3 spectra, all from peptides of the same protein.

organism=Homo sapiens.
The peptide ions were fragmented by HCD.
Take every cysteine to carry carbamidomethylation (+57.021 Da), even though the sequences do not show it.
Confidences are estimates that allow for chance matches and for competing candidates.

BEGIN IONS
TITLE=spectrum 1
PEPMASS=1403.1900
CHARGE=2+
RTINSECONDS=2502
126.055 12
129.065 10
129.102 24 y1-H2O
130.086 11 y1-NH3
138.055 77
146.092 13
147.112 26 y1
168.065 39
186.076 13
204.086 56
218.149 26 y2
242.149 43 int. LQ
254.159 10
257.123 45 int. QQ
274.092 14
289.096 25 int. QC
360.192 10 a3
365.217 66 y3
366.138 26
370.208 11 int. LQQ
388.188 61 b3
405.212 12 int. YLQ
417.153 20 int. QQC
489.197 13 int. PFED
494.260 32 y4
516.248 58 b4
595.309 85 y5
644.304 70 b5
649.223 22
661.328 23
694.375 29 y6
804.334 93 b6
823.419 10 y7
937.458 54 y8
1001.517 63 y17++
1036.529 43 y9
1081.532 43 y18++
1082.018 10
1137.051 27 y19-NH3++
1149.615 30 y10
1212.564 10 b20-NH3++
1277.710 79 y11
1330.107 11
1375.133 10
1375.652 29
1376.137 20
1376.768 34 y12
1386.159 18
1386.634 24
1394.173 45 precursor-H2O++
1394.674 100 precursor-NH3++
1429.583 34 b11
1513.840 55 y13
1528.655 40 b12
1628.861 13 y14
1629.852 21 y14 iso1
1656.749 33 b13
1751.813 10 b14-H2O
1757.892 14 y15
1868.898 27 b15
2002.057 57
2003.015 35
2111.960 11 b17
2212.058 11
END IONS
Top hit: (pyro)-QYLQQCPFEDHVKLVNEVTEFAK (prob. 90%)

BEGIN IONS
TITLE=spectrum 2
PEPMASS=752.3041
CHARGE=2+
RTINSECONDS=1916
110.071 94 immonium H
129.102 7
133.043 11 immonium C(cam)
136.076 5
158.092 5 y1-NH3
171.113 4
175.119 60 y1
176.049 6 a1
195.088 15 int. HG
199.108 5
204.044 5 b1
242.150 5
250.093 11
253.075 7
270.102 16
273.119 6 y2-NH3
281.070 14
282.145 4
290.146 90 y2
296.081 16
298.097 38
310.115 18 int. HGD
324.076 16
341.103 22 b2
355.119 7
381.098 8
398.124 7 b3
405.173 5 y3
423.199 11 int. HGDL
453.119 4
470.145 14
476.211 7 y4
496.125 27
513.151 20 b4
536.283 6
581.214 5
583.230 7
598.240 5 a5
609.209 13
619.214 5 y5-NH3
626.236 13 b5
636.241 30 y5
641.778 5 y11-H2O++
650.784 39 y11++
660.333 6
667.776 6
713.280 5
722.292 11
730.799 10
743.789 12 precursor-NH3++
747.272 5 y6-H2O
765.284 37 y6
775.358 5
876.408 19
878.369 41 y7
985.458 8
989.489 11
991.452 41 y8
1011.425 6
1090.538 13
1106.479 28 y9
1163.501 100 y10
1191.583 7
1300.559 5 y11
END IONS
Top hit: (carb)-CHGDLLECADDR (prob. 99%)

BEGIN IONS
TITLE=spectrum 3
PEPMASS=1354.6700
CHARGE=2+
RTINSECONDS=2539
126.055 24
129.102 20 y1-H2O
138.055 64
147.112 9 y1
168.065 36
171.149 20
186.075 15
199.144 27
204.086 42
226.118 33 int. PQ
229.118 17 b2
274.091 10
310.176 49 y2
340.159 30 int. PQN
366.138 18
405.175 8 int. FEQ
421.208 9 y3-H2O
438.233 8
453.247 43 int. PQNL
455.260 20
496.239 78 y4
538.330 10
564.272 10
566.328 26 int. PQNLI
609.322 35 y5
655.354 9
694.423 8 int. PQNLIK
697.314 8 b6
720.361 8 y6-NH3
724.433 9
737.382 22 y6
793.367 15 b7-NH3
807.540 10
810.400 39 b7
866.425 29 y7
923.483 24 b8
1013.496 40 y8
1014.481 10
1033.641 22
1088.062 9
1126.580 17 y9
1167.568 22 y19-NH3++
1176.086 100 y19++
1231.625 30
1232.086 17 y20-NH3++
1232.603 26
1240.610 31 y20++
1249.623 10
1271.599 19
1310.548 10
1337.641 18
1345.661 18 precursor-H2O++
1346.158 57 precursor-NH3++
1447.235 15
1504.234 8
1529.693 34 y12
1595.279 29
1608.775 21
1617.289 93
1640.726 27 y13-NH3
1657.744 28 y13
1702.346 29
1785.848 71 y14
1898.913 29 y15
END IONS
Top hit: VEEPQNLIKQNCELFEQLGEYK (prob. 99%)

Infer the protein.
Albumin (ALB, P02768).

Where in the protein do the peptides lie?
QYLQQCPFEDHVKLVNEVTEFAK (53-75), CHGDLLECADDR (270-281), VEEPQNLIKQNCELFEQLGEYK (405-426).

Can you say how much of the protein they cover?
57 of 609 amino acid residues (9%).